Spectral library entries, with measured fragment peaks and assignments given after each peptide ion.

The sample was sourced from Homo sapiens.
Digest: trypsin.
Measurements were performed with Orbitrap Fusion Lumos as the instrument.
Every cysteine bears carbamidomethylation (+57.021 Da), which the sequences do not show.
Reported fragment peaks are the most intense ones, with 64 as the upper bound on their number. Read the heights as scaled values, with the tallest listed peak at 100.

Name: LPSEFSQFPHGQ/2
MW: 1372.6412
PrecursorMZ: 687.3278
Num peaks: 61
104.070 9
108.615 7
110.070 14 H immonium
120.080 19 F immonium
122.080 33
129.102 30
134.993 16
136.075 17
136.144 8
144.082 9
146.280 10
147.112 23
157.095 13
160.041 13
173.128 87
175.117 37
178.052 51
180.362 12
183.148 24 a2
185.092 18
201.122 37
210.025 100
211.143 24 b2
217.081 16
235.120 13
237.827 11
276.133 16
288.201 29
296.124 26 int(PSE-H2O)
314.132 14 int(PSE)
341.156 27 y3
346.137 14
351.139 14
357.068 14
361.178 16
362.026 14
377.155 20
389.182 16
438.207 55 y4
461.202 16 int(PSEF)
501.206 15
532.797 16
533.298 33
575.019 14
585.275 28 y5
622.282 22
623.274 14
630.782 33 y11++
631.286 40 y11++ 13C
633.357 13
634.358 33
644.294 77
652.838 20
670.394 18
678.833 21
689.384 16
800.370 32 y7
947.438 33 y8
1005.531 18
1065.601 26
1163.505 37 y10
Chance of being right: 0.99